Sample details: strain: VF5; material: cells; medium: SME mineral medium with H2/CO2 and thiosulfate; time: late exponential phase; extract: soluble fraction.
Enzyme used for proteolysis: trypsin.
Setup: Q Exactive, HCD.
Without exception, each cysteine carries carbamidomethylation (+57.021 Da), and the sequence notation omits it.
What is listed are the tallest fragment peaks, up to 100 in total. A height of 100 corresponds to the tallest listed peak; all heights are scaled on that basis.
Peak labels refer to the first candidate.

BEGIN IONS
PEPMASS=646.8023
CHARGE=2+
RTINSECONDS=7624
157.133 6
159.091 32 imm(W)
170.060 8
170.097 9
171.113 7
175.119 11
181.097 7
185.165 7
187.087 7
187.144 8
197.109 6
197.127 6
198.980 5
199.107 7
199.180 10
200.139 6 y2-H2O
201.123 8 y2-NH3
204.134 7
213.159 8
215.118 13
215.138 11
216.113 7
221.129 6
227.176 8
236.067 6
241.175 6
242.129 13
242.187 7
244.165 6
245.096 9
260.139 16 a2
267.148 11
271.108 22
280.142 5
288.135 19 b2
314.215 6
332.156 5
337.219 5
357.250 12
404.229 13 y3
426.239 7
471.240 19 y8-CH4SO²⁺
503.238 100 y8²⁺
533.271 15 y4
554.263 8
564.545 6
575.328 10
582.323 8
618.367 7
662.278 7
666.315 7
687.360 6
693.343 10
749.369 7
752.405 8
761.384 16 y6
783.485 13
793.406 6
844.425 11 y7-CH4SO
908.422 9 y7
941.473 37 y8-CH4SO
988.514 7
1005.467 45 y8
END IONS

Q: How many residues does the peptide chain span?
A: Its length is 10 residues.

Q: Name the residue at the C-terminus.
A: It is lysine (K).

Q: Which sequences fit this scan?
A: WTPM[Oxidation]DIEWAK (0.99)

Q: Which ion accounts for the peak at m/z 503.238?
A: The peak at m/z 503.238 is the ion y8²⁺, which here means the last 8 residues (PMDIEWAK), charge 2+.

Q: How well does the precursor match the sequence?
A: We calculate m/z 646.8026, so the error is -0.5 ppm.